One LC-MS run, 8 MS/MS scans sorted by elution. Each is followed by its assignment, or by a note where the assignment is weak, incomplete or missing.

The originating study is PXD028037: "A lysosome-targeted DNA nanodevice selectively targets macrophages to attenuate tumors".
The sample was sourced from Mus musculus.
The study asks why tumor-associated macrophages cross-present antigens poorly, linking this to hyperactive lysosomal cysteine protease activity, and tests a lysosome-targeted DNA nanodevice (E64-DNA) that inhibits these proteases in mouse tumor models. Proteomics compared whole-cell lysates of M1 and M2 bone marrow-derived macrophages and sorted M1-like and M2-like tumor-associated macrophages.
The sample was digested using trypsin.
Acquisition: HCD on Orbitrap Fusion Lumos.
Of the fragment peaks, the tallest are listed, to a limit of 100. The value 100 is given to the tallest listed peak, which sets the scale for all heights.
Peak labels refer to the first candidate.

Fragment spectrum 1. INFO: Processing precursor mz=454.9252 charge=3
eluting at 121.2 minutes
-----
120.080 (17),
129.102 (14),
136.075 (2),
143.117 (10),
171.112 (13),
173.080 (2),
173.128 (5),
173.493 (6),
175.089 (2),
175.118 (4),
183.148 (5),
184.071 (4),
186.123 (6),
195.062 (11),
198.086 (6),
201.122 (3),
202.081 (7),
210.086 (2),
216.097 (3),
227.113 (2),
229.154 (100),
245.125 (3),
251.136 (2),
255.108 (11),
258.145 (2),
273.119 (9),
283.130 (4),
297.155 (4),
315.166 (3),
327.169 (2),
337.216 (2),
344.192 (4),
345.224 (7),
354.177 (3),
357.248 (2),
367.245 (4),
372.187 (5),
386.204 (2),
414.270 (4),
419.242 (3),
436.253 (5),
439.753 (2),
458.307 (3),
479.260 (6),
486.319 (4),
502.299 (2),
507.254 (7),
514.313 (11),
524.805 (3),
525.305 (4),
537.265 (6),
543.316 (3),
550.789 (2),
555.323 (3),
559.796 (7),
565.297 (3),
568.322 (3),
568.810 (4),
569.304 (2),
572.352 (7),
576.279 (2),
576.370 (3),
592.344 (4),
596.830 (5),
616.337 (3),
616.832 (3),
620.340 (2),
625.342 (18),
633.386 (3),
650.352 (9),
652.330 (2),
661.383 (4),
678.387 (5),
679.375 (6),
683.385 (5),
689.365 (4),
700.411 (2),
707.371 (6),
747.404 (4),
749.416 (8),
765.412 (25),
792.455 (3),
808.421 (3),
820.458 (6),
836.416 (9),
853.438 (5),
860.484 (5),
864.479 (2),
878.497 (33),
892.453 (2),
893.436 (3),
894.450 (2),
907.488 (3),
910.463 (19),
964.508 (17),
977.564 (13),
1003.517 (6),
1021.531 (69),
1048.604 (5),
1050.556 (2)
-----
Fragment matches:
- y2, 229.154
- y3, 357.248
- y4, 414.270
- y5, 565.297
- y6, 678.387
- y7, 765.412
- y8, 878.497
- y8(2+), 439.753
- y9, 977.564
- y10, 1048.604
- y10(2+), 524.805
- y11(2+), 568.322
- y12(2+), 596.830
- y13(2+), 625.342
- b2, 171.112
- b4, 315.166
- b5, 386.204
- b13(2+), 616.337
- y7-18, 747.404
- y8-18, 860.484
- y13-17(2+), 616.832
- b4-18, 297.155
- a2, 143.117
- internal-GGS-18, 184.071
- internal-GSA-18, 198.086
- internal-GGS, 202.081
- internal-GSA, 216.097
- internal-SAV, 258.145
- internal-GGSA, 273.119
- y10(2+) 13C, 525.305
Plausible peptides:
1) LGGSAVISLEGKPL and a sodium ion in place of a proton (+21.982 Da), position not fixed by the fragments, 0.90

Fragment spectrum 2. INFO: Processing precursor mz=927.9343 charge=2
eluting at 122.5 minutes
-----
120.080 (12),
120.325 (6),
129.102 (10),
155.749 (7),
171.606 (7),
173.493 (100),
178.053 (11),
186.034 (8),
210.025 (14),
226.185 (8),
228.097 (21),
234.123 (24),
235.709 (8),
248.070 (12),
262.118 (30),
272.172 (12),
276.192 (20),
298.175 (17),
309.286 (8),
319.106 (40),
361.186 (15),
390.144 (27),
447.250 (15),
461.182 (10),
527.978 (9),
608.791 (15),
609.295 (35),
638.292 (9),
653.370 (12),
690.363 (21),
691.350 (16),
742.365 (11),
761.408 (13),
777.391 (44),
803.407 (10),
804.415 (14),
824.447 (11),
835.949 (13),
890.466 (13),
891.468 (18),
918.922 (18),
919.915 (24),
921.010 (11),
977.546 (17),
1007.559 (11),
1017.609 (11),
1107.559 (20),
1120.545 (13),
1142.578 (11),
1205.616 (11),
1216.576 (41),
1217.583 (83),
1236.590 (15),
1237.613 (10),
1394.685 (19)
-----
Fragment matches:
- y2, 272.172
- y10, 1216.576
- y10(2+), 608.791
- b2, 262.118
- b3, 361.186
- b5, 638.292
- a2, 234.123
- prec-17(2+), 918.922
- immonium F, 120.080
- y10(2+) 13C, 609.295
- y10 13C, 1217.583
Plausible peptides:
1) NFVNYPPSNEAYWPR at M+1, 0.55

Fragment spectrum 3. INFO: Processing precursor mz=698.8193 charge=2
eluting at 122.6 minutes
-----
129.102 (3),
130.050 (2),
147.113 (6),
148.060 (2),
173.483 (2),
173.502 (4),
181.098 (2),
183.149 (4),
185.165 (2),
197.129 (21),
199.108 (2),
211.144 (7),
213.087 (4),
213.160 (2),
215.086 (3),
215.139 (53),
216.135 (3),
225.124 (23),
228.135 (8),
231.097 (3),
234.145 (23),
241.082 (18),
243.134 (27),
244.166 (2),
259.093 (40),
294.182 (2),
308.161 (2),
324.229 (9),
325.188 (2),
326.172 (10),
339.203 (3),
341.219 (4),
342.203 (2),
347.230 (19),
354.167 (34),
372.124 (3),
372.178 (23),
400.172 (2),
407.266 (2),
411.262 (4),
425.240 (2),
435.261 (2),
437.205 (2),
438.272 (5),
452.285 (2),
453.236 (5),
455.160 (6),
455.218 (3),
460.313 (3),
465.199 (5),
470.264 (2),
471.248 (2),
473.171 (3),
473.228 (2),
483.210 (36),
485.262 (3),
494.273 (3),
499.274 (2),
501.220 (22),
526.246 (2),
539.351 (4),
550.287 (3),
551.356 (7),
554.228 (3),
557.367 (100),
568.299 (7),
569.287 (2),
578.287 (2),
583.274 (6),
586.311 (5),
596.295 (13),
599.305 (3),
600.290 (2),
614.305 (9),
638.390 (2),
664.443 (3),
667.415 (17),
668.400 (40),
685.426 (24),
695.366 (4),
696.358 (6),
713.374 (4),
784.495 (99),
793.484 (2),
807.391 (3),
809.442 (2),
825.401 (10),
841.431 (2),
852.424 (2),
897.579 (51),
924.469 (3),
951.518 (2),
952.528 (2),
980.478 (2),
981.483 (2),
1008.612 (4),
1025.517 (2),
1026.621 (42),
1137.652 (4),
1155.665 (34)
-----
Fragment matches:
- y1, 147.113
- y5, 583.274
- y6, 696.358
- y7, 825.401
- y8, 924.469
- y9, 1025.517
- b3, 372.124
- b4, 473.171
- y1-18, 129.102
- y7-18, 807.391
- b4-18, 455.160
- b5-18, 554.228
- a2, 215.086
Plausible peptides:
1) C[+39.9949]VETVELGSYEK, 0.40

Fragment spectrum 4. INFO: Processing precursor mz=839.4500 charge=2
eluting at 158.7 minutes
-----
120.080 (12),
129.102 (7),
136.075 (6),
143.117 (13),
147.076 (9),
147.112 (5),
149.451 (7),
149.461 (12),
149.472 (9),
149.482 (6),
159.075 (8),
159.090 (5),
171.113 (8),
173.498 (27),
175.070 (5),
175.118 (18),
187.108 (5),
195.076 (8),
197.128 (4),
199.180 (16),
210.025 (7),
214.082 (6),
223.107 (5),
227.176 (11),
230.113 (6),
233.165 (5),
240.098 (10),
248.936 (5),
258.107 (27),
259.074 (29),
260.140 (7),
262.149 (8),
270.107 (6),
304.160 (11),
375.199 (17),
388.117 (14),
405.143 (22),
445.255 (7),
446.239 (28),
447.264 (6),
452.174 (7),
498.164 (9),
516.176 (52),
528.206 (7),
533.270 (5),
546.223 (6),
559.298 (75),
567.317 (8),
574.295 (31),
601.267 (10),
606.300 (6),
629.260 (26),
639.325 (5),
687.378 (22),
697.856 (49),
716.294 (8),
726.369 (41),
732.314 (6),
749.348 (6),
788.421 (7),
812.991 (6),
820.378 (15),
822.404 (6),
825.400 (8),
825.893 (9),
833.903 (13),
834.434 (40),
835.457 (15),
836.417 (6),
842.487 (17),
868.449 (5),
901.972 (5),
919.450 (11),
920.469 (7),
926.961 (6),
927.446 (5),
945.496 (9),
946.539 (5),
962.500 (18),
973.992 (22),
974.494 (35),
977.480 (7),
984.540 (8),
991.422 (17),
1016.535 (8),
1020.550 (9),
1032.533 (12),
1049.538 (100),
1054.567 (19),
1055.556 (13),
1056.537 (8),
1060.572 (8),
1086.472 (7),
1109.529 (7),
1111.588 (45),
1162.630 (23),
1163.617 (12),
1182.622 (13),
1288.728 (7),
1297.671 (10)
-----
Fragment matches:
- y1, 175.118
- y4, 559.298
- y7, 842.487
- y9, 1054.567
- y10, 1111.588
- y11, 1182.622
- y12, 1297.671
- y13(2+), 697.856
- y14(2+), 726.369
- b2, 227.176
- b6, 567.317
- b9, 836.417
- a2, 199.180
- internal-GPN[+0.9840], 270.107
- immonium W, 159.090
Plausible peptides:
1) LLGPN[+0.9840]AGPDGLIPWTR, 0.98

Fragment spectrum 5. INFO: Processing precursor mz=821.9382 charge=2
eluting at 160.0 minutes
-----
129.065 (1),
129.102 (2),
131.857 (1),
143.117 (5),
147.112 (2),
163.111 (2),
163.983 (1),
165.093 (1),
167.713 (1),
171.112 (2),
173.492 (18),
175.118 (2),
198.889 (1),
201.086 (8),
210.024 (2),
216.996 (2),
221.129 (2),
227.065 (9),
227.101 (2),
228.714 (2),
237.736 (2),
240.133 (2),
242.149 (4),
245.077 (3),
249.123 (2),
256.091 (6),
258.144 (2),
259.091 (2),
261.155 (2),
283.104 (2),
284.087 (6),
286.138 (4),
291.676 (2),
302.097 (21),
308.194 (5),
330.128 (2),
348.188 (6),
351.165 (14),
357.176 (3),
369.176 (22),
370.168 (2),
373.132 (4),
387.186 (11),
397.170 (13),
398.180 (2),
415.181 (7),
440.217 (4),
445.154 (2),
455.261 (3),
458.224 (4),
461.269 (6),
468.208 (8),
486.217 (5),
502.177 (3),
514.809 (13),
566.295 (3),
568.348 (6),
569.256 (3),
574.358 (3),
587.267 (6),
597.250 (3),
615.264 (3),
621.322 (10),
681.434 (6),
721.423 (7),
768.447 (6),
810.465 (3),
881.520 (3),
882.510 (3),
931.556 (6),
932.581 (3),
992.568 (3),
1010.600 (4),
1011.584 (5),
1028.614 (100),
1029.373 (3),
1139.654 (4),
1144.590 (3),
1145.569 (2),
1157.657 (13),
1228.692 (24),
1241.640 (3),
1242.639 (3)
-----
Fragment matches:
- y1, 147.112
- y2, 261.155
- y3, 348.188
- y4, 461.269
- y5, 574.358
- y6, 721.423
- y8, 931.556
- y9, 1028.614
- y9(2+), 514.809
- y10, 1157.657
- y11, 1228.692
- b2, 245.077
- b3, 302.097
- b4, 415.181
- b5, 486.217
- b6, 615.264
- y1-18, 129.102
- y9-18, 1010.600
- y9-17, 1011.584
- y10-18, 1139.654
- b2-18, 227.065
- b3-18, 284.087
- b4-18, 397.170
- b5-18, 468.208
- b6-18, 597.250
- a4, 387.186
- a5, 458.224
- a6, 587.267
- internal-GI-28, 143.117
- internal-GI, 171.112
- internal-AE, 201.086
- internal-EP, 227.101
- internal-GIA, 242.149
- internal-N[+0.9840]GI, 286.138
- internal-PPI, 308.194
- internal-N[+0.9840]GIA, 357.176
- internal-PPIF, 455.261
- internal-PPIFL, 568.348
- internal-PPIFLL, 681.434
Plausible peptides:
1) EN[+0.9840]GIAEPPIFLLSNK, 0.70
2) EN[+0.9840]GIAEPPIFLISNK, 0.30

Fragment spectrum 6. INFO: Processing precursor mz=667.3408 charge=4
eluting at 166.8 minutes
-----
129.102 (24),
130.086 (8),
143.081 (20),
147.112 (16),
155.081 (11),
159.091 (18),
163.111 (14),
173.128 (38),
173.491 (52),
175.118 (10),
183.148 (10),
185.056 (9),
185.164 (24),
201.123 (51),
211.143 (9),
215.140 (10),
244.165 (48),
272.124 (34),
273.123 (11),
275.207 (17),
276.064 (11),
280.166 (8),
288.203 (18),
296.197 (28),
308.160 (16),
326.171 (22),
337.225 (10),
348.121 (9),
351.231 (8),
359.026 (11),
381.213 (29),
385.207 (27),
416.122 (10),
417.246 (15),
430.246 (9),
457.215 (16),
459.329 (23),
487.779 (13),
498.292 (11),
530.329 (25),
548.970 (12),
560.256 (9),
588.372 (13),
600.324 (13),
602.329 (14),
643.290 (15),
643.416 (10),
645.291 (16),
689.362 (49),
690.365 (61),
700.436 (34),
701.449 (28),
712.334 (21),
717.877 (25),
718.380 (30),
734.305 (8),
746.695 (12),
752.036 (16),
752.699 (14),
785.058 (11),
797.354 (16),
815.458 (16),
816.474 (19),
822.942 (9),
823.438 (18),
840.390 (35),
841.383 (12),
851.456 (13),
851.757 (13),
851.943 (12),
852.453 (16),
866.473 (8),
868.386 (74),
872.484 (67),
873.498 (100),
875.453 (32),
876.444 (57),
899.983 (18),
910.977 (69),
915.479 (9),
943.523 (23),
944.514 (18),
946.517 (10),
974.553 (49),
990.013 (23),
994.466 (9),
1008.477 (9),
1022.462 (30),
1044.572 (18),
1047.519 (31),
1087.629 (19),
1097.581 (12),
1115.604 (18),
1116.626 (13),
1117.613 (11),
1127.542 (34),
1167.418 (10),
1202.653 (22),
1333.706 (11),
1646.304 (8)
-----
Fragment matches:
- y1, 147.112
- y2, 275.207
- y4, 459.329
- y5, 588.372
- y6, 701.449
- y6(2+), 351.231
- y7, 816.474
- y8, 873.498
- y9, 974.553
- y9(2+), 487.779
- y10, 1087.629
- y11, 1202.653
- y12, 1333.706
- y13(2+), 717.877
- y15(2+), 822.942
- y15(3+), 548.970
- y16(2+), 851.456
- y17(2+), 899.983
- y17(3+), 600.324
- y20(2+), 1047.519
- y21(2+), 1127.542
- y21(3+), 752.036
- y22(3+), 785.058
- y24(3+), 851.757
- b2, 201.123
- b7, 797.354
- b8, 868.386
- b10, 1022.462
- y1-18, 129.102
- y1-17, 130.086
- b3-18, 296.197
- a2, 173.128
- a8, 840.390
- a10, 994.466
- internal-TMD, 348.121
- y13(2+) 13C, 718.380
- y15(2+) 13C, 823.438
Plausible peptides:
1) LSLVC[+57.0215]DSAPGPITMDLTGDLEALKK and a sodium ion in place of a proton (+21.982 Da), position not fixed by the fragments, 0.90

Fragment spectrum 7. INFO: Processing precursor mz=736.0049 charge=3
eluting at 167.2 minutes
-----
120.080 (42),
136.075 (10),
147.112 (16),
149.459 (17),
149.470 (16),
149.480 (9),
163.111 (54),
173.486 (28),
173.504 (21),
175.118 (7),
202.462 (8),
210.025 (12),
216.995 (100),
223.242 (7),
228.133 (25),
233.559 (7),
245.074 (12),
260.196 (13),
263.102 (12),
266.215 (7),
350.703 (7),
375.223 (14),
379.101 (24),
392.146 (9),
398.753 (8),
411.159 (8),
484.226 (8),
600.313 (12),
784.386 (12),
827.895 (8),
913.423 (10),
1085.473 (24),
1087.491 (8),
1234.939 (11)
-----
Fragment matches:
- y1, 147.112
- y2, 260.196
- y3, 375.223
- y6, 784.386
- y7, 913.423
- y9, 1085.473
- b2, 228.133
- b5, 600.313
- b4-17, 484.226
- internal-FDE, 392.146
- immonium F, 120.080
Plausible peptides:
1) VQLC[+57.0215]VFDEQGDEDFFDLK at M+2, 0.90

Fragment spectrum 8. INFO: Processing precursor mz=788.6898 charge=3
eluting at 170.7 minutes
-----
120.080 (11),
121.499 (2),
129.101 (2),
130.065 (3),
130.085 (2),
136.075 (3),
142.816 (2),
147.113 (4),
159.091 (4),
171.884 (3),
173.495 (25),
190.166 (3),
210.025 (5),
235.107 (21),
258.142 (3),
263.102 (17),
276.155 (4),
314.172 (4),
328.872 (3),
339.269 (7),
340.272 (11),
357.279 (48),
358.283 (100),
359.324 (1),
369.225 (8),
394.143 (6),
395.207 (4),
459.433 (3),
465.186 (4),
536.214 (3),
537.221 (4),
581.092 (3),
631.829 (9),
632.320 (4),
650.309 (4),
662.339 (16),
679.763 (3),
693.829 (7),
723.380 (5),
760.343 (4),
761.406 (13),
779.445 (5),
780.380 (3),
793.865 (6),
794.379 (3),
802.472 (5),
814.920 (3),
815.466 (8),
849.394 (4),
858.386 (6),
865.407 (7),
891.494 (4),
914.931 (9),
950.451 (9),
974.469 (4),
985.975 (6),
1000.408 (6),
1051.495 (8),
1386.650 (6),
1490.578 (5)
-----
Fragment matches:
- y1, 147.113
- y2, 276.155
- y6, 662.339
- y7, 761.406
- y12, 1386.650
- y12(2+), 693.829
- y14(2+), 793.865
- y15(2+), 858.386
- y16(2+), 914.931
- y17(2+), 950.451
- y18(2+), 985.975
- y19(2+), 1051.495
- b2, 263.102
- b3, 394.143
- b4, 465.186
- b5, 536.214
- b8, 849.394
- b13, 1490.578
- y1-18, 129.101
- y1-17, 130.085
- y2-18, 258.142
- b7-18, 760.343
- a2, 235.107
- internal-ALE, 314.172
- immonium F, 120.080
- immonium Y, 136.075
Plausible peptides:
1) DFMAALEAEPYDDIVGETVEK + a sodium ion in place of a proton (+21.982 Da) (site open), 0.90